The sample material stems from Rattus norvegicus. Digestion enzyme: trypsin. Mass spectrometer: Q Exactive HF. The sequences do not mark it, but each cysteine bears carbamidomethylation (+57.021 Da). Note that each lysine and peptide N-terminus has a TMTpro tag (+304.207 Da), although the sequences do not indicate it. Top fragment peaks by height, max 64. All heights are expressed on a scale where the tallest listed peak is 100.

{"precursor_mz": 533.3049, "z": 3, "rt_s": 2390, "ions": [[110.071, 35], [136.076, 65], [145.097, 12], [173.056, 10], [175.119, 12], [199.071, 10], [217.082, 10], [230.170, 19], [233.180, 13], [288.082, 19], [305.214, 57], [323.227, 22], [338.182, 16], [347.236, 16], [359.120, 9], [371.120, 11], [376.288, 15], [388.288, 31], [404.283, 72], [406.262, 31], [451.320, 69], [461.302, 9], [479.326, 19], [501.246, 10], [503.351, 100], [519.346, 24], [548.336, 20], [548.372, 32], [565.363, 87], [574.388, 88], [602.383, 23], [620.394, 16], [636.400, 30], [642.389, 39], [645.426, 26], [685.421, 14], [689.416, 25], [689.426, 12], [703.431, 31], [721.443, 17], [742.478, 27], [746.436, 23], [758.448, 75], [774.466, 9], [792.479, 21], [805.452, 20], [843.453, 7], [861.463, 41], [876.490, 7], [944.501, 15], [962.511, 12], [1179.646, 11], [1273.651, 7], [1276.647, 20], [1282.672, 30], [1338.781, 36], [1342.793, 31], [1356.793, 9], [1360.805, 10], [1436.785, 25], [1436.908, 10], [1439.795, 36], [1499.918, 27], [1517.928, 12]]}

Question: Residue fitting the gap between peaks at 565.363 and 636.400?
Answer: The gap comes to 71.037. The residue that fits is alanine (A), residue mass 71.037.

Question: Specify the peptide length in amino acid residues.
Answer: A total of 10 residues.

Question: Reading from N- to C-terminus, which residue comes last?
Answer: Residue: lysine (K).

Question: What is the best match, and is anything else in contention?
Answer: {"VVAN[Deamidated]GDTANK": "99%"}

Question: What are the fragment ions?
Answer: 503.351 (b2), 574.388 (b3), 565.363 (y2), 404.283 (b1), 451.320 (y1), 305.214 (cleaved tag), 861.463 (b6), 636.400 (y3), 689.416 (b4), 746.436 (b5), 548.336 (y2-NH3), 288.082 (int(N[Deamidated]GD)), 376.288 (a1), 944.501 (b7-H2O), 962.511 (b7), 359.120 (int(AN[Deamidated]GD)), 843.453 (b6-H2O)

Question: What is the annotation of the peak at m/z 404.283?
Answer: You are looking at b1 at m/z 404.283, which corresponds to the first residue (V), charge 1+.